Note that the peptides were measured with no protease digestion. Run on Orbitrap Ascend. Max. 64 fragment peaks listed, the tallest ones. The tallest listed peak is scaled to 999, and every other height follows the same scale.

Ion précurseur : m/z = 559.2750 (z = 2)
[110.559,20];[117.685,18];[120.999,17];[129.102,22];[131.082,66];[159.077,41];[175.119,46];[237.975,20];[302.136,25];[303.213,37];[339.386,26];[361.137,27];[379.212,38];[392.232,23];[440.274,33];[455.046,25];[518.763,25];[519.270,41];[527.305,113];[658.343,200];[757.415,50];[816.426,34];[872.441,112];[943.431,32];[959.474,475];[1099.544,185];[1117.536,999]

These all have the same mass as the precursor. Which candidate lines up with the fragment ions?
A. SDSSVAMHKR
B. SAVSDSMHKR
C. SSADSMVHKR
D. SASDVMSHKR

Which one? D, SASDVMSHKR.

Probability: 99%
Ions assigned: 1117.536 parent, 959.474 y8, 658.343 y5, 527.305 y4, 872.441 y7, 131.082 a2, 757.415 y6, 175.119 y1, 159.077 b2, 379.212 y6++, 303.213 y2, 440.274 y3, 943.431 b9, 361.137 b4, 302.136 int(SDV)